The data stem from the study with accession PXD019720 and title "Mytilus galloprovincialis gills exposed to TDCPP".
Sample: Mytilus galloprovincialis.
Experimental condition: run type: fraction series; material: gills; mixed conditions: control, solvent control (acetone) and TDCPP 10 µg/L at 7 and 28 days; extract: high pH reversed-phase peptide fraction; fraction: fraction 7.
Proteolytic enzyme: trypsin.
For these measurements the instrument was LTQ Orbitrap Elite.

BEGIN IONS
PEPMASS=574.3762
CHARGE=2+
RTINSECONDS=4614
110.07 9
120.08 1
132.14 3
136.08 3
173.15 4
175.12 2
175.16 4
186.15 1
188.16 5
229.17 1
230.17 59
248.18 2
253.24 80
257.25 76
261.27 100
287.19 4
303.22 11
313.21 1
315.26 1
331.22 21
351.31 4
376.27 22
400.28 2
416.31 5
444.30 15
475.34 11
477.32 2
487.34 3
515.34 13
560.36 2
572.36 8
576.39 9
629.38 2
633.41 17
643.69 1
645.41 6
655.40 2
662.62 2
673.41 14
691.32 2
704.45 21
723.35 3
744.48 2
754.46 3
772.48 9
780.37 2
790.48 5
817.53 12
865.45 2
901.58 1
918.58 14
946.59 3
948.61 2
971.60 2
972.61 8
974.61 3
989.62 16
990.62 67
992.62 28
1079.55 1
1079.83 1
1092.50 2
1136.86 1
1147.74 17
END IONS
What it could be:
#1 [TMT6plex]-TLAGTVK[TMT6plex] [very high, 99%]
Monoisotopic mass: 1146.7378 Da | Precursor error: +0.0 ppm | Backbone bonds with an ion: 6 of 6 | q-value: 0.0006 | Species: Mytilus galloprovincialis
Fragment matches:
- y1 +K[TMT6plex], 376.27
- y2 +V, 475.34
- y3 +T, 576.39
- y4 +G, 633.41
- y5 +A, 704.45
- y6 +L, 817.53
- b1 +[TMT6plex]-T, 331.22
- b2 +L, 444.30
- b3 +A, 515.34
- b4 +G, 572.36
- b5 +T, 673.41
- b6 +V, 772.48
- b5-H2O, 655.40
- b6-H2O, 754.46
- a1, 303.22
- a2, 416.31
- a3, 487.34
- a5, 645.41
- a6, 744.48
- prec, 1147.74
- whole tag, 230.17